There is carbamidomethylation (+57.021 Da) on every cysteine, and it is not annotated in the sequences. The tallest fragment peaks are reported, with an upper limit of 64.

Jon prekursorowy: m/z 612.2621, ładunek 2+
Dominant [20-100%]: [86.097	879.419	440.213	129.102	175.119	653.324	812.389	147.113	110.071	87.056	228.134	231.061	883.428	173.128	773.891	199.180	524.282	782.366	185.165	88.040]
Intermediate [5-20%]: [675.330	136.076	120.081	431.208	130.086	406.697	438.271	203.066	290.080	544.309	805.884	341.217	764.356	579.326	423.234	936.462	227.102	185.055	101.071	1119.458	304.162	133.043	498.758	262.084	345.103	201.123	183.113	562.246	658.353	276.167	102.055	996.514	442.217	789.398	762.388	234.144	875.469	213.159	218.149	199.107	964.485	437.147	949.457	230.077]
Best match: DDNPEETFTR
Estimated confidence: almost certain
Modified residues: none
Molecular formula: C50H74N14O22
Calculated mass: 1222.5102 Da
Ion assignments: y1 at 175.119; y2 at 276.167; y3 at 423.234; y4 at 524.282; y5 at 653.324; y6 at 782.366; y7 at 879.419; y7²⁺ at 440.213; b2 at 231.061; b3 at 345.103; y6-H2O at 764.356; y7-H2O²⁺ at 431.208; a1 at 88.040; a2 at 203.066; imm N at 87.056; imm E at 102.055; imm F at 120.081
Likely co-fragmented peptide: AGVLAHLEEER, charge 2, m/z 612.32; its peaks: b3 at 228.134; y2 at 304.162; b4 at 341.217; y4 at 562.246; y5 at 675.330; y6 at 812.389; y7 at 883.428; y8 at 996.514

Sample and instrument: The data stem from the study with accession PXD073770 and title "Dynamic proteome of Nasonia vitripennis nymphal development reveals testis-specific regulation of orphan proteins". The specimen is from Nasonia vitripennis. enzyme=trypsin. What were the spectra measured on? Q Exactive HF.